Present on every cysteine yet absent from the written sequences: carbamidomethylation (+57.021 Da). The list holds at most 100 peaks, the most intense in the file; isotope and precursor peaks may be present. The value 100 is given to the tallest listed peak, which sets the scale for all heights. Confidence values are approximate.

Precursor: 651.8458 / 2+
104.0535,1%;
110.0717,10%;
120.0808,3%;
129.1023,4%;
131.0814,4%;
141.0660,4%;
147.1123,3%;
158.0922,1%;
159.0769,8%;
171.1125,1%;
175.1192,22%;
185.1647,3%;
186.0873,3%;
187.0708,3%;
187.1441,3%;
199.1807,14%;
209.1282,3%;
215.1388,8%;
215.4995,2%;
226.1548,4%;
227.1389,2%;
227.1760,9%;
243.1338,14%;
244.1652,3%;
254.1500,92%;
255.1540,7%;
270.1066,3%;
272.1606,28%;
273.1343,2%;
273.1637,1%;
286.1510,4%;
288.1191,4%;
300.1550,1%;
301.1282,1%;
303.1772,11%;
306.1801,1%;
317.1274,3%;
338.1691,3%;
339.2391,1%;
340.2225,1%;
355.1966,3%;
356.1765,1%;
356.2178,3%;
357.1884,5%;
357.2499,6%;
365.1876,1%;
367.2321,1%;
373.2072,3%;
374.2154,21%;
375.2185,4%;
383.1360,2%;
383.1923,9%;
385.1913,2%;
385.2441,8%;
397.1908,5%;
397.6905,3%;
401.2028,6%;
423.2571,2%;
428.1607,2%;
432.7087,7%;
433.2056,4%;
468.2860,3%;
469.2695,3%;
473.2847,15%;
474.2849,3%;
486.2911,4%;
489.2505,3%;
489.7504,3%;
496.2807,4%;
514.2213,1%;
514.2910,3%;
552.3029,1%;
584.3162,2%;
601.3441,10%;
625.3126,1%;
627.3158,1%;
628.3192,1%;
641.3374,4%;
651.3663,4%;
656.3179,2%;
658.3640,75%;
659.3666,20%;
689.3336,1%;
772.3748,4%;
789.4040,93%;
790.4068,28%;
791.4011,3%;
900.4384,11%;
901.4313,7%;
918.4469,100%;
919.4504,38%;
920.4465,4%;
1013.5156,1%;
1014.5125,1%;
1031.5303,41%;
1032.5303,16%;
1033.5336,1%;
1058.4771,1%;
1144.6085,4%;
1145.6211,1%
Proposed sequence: GTLLEMGQVAQR (confidence 99%)
Chemical formula: C54H95N17O18S
Mass error: +0.7 ppm
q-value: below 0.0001
Protein: Phosphate-specific transport system accessory protein PhoU (phoU, Q0RS34)
Residues: 119-130
Taxon: Frankia alni
Order taken from the database: G1-T2
Peaks accounted for: 175.1192 is y1, 303.1772 is y2, 374.2154 is y3, 473.2847 is y4, 601.3441 is y5, 658.3640 is y6, 789.4040 is y7, 918.4469 is y8, 1031.5303 is y9, 1144.6085 is y10, 159.0769 is b2, 272.1606 is b3, 385.2441 is b4, 514.2910 is b5, 158.0922 is y1-NH3, 286.1510 is y2-NH3, 357.1884 is y3-NH3, 584.3162 is y5-NH3, 641.3374 is y6-NH3, 772.3748 is y7-NH3, 900.4384 is y8-H2O, 1013.5156 is y9-H2O, 141.0660 is b2-H2O, 254.1500 is b3-H2O, 367.2321 is b4-H2O, 496.2807 is b5-H2O, 627.3158 is b6-H2O, 131.0814 is a2, 244.1652 is a3, 357.2499 is a4, 486.2911 is a5, 171.1125 is int(VA), 186.0873 is int(GQ), 187.1441 is int(TL-CO), 199.1807 is int(LL-CO), 215.1388 is int(TL), 227.1760 is int(LL), 243.1338 is int(LE), 317.1274 is int(MGQ), 356.2178 is int(LLE), 104.0535 is immonium M, 255.1540 is b3-H2O+i, 273.1637 is b3+i, 375.2185 is y3+i, 474.2849 is y4+i, 628.3192 is b6-H2O+i, 659.3666 is y6+i, 790.4068 is y7+i, 919.4504 is y8+i, 920.4465 is y8+2i, 1014.5125 is y9-H2O+i, 1032.5303 is y9+i, 1033.5336 is y9+2i, 1145.6211 is y10+i

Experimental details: The sample material stems from Frankia alni ACN14a. The peptides come from proteins digested with trypsin. The instrument used was Q Exactive.